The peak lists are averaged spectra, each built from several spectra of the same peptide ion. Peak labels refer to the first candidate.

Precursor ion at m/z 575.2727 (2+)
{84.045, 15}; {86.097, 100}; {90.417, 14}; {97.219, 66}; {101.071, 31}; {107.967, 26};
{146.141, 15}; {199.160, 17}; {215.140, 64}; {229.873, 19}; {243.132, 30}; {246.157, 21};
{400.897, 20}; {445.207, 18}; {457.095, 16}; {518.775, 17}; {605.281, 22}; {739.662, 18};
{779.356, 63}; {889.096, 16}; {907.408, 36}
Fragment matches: 246.157 -> y2 +AR, 605.281 -> y5 +TEE, 779.356 -> y7 +SS, 907.408 -> y8 +Q, 243.132 -> b2 +LE, 445.207 -> y8-H2O^2, 215.140 -> a2, 84.045 -> Imm-E-H2O, 86.097 -> Imm-L/I, 101.071 -> Imm-Q
Proposed peptides:
1. LEQSSTEEAR, 90%
Mods: none
Molecular formula: C45H76N14O21
Calculated mass: 1148.5309 Da
Matched intensity: 62%
Source protein: Glutathione-regulated potassium-efflux system protein KefC (kefC, P03819)
Location: 381-390

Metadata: The biological material was derived from Escherichia coli. Fragmentation technique: HCD.